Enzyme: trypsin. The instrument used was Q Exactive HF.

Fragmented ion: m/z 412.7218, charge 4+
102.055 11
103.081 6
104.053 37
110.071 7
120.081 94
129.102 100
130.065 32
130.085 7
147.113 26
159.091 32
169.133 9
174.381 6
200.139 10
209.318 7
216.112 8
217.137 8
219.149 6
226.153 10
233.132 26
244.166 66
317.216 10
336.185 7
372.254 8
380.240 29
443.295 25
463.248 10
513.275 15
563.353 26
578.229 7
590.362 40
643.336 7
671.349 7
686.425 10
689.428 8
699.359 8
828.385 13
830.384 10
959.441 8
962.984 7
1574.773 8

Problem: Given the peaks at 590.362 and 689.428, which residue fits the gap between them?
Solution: Difference 99.066, in line with valine (V) (residue mass 99.068).

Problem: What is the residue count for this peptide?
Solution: The peptide is 14 residues long.

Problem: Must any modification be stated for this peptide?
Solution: The answer is no.

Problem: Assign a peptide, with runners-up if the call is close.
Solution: MGRLEGWEVFAKPK - near certain, 99%

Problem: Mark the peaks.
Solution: 102.055: imm E | 104.053: imm M | 120.081: imm F | 129.102: y1-H2O | 130.085: y1-NH3 | 147.113: y1 | 159.091: imm W | 200.139: internal AK | 226.153: y2-H2O | 244.166: y2 | 372.254: y3 | 443.295: y4 | 590.362: y5 | 643.336: y11-H2O++ | 689.428: y6 | 830.384: b7 | 959.441: b8